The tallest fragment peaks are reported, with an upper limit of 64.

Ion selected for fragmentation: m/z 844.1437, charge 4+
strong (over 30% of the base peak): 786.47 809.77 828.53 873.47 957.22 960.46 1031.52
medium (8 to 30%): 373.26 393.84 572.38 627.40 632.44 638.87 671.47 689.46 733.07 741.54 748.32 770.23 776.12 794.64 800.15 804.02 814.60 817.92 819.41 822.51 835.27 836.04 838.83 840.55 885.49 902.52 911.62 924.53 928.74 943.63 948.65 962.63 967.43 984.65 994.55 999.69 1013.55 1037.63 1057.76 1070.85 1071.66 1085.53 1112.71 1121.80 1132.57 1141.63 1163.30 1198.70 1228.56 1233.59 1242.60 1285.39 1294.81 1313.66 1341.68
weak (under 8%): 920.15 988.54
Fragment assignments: y7 = 786.47, b18(2+) = 957.22, y9 = 960.46, b16(2+) or b8 = 828.53, y10 = 1031.52, y8 = 873.47, y11 = 1132.57, b13 = 1341.68, b15(2+) = 800.15, y12 = 1233.59, y7(2+) = 393.84, b16-H2O(2+) = 819.41, y6 = 689.46, b21(2+) = 1121.80, b21-H2O(2+) = 1112.71, b7 = 741.54, b13(2+) = 671.47, y3 = 373.26, b11 = 1141.63, b25(2+) = 1294.81, y5 = 632.44, a13 = 1313.66, b12 = 1228.56, y10-H2O = 1013.55, b6 = 627.40, b23-H2O(2+) = 1198.70, b10-H2O = 994.55
Likeliest peptide: EGRGVQNSPSESLKEGPC[Carbamidomethyl]PMTTASSPGC[Carbamidomethyl]VPTR (confidence 0.99)
Modifications: carbamidomethylation on C18 and carbamidomethylation on C28
Chemical formula: C136H225N43O51S3
Mass error: -1.2 ppm
Explained intensity: 59%
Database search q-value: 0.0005
From protein: A-kinase anchor protein 1, mitochondrial (AKAP1, A0ABM5EN62)
Location: 194-225
Organism: Pogona vitticeps
Precursor neutral mass: 3372.546 Da
Residues the ladder does not order: E1-Q6, S8-E11, K14-E15, G16-C18, P19-M20, C28-V29, P30-R32

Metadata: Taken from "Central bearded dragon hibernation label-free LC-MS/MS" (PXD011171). Sample from Pogona vitticeps. The study profiles transcriptome and proteome changes across the hibernation season in a reptile, the central bearded dragon. Brain, heart and skeletal muscle were taken from three male animals per time point; proteomics compared late hibernation with 2 months post-arousal using label-free quantification. Proteins were proteolysed with trypsin. Instrument of acquisition: Orbitrap Fusion Lumos. Low-resolution MS/MS; allow 0.5 m/z on fragment masses.